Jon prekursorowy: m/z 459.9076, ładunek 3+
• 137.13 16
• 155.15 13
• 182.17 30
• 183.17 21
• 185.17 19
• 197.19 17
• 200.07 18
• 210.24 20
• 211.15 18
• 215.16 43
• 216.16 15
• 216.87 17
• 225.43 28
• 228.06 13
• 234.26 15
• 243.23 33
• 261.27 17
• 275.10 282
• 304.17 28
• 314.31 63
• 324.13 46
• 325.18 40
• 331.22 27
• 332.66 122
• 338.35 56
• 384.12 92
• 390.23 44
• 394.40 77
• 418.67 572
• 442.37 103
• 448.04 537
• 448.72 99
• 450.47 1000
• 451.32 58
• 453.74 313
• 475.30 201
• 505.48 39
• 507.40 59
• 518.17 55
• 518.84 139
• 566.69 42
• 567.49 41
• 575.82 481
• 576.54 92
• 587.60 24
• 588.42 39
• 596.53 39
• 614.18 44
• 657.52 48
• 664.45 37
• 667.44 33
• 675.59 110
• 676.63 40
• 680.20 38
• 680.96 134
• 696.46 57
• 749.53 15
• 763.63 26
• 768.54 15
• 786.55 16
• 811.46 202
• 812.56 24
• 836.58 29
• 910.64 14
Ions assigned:
450.47 y3
275.10 y4^2
664.45 y5
332.66 y5^2
390.23 y6^2
836.58 y7
418.67 y7^2
475.30 y8^2
518.84 y9^2
575.82 y10^2
324.13 b3-H2O
811.46 b8-H2O
453.74 p-H2O^3
451.32 y3+i
812.56 b8-H2O+i
Best candidate: QVNSLGDDVK[Label:13C(6)15N(2)]ER[Label:13C(6)15N(4)], confident, 99%
Chemical formula: C43[13C]12H94N12[15N]6O22
Theoretical neutral mass: 1376.7015 Da
Mass error: -0.4 ppm
Bond coverage: 8 of 11
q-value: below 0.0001
Protein: Uncharacterized protein (NWMN_0948, A0A0H3KFN5)
Species: Staphylococcus aureus
Observed mass: 1376.701 Da
Residues the ladder does not order: Q1-V2, K10-R12

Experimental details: Taxonomy: Staphylococcus aureus subsp. aureus str. Newman. Recorded for this sample: strain: Newman; material: cells; medium: chemically defined medium without methionine; treatment: methionine addition after methionine deprivation; dose: 10 mM methionine. Enzymatic digestion was performed using trypsin. Fragments were measured at unit resolution, so match them within 0.5 m/z.